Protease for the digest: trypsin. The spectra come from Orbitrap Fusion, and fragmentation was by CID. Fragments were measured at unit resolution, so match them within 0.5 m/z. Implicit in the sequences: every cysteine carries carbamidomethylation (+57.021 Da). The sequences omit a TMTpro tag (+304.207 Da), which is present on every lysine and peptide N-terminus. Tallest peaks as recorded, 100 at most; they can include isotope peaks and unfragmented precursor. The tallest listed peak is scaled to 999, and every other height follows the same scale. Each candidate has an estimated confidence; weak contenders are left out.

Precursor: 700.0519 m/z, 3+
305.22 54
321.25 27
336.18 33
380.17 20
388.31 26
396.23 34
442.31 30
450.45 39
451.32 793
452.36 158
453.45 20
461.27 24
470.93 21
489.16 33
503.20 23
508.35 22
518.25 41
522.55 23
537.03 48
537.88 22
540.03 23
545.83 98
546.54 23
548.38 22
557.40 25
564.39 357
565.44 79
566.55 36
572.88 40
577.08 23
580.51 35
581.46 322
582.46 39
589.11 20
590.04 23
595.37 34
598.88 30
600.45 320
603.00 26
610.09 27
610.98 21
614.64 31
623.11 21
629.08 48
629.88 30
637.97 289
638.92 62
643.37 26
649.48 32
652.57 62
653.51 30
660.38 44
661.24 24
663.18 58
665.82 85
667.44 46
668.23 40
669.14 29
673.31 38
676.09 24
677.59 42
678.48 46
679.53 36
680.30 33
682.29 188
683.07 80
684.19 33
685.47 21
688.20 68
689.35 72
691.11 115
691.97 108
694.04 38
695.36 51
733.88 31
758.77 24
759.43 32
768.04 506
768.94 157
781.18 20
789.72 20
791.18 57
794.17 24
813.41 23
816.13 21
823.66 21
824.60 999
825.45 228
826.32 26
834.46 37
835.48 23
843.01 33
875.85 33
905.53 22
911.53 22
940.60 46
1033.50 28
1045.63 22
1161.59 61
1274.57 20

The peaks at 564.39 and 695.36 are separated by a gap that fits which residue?
The residue matching the gap of 130.97 is methionine (M), residue mass 131.04.

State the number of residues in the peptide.
13 amino acid residues.

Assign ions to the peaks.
[(451.32, "y1 +K"), (564.39, "y2 +I"), (695.36, "y3 +M"), (905.53, "b5"), (1033.50, "b6 +Q"), (545.83, "b7 2+ +G"), (1161.59, "b8 +A"), (581.46, "b8 2+"), (1274.57, "b9 +L"), (637.97, "b9 2+"), (768.04, "b11 2+ +EM"), (824.60, "b12 2+ or y4"), (452.36, "y1 isotope"), (565.44, "y2 isotope")]

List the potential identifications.
VEEENQGALEMIK [0.99]

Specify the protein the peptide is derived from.
Cytospin-B (SPECC1, Q5M775), residues 498 to 510.

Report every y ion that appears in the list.
y1, y2 and y3.